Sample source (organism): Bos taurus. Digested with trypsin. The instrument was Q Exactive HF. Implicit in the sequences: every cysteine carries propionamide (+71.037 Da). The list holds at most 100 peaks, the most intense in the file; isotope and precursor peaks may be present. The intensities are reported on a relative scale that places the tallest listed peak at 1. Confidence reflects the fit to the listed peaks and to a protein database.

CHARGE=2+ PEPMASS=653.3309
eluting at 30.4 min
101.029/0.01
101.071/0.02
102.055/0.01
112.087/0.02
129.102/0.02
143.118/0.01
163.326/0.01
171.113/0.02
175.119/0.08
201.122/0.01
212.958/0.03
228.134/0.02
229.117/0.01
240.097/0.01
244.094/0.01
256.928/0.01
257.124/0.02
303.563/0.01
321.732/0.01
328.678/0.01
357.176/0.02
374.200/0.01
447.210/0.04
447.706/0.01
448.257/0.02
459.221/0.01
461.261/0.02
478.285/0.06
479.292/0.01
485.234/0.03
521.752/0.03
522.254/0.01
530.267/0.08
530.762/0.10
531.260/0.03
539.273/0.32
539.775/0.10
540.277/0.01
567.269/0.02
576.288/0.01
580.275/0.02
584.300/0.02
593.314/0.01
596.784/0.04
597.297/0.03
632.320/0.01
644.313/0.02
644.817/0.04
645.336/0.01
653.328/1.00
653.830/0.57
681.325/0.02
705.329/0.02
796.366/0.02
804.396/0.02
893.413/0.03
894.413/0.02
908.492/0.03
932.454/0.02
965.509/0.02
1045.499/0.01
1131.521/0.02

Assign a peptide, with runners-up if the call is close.
LDQQVEDFRR - almost certain, 99%

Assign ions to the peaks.
101.071 = imm(Q), 102.055 = imm(E), 112.087 = imm(R-NH3), 175.119 = y1, 201.122 = a2, 228.134 = internal QV, 229.117 = b2, 244.094 = internal DQ, 257.124 = internal QQ, 357.176 = b3, 461.261 = y3-NH3, 478.285 = y3, 479.292 = y3 13C, 485.234 = b4, 530.267 = y8-H2O²⁺, 530.762 = y8-NH3²⁺, 531.260 = y8-NH3²⁺ 13C, 539.273 = y8²⁺, 539.775 = y8²⁺ 13C, 540.277 = y8²⁺ 13C2, 567.269 = b5-NH3, 576.288 = y4-NH3, 584.300 = b5, 593.314 = y4, 596.784 = y9²⁺, 644.817 = precursor-NH3²⁺, 653.328 = precursor²⁺, 653.830 = precursor²⁺ 13C, 705.329 = y5-NH3, 804.396 = y6-NH3, 932.454 = y7-NH3
Probable co-eluting peptide: VASGAHSAPSEAPSCSPFGK (3+, m/z 653.30): 171.113 = b2, 448.257 = y4, 681.325 = b8, 796.366 = y7, 893.413 = y8